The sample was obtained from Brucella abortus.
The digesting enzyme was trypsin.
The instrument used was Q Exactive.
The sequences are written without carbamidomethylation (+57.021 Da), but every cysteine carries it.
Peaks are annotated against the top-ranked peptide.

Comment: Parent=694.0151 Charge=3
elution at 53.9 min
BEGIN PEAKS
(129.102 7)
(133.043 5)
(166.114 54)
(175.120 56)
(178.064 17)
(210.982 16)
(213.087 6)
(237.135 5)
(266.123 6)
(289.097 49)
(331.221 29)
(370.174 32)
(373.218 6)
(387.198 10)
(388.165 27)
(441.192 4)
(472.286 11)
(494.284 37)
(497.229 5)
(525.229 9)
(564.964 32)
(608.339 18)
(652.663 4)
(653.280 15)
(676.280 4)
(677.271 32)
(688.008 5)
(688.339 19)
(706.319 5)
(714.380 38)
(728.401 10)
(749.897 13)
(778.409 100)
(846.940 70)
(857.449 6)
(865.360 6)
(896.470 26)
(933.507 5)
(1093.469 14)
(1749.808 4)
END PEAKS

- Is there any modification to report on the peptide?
  None.

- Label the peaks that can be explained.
  133.043 is a1, 166.114 is y2^2, 175.120 is y1, 213.087 is internal PD, 237.135 is internal VH, 266.123 is internal HGA, 289.097 is b2, 331.221 is y2, 373.218 is y6^2, 388.165 is b3, 494.284 is y8^2, 497.229 is a4, 525.229 is b4, 564.964 is y15^3, 608.339 is y10^2, 653.280 is b6, 688.008 is p-18^3, 688.339 is p-17^3, 714.380 is y12^2, 728.401 is y6-17, 749.897 is y13^2, 778.409 is y14^2, 846.940 is y15^2, 857.449 is y7-17, 865.360 is b8, 896.470 is y16^2, 1093.469 is b10, 1749.808 is b16

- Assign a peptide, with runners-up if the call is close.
  1. CQVHGAPDIDIESLVDRR - 0.99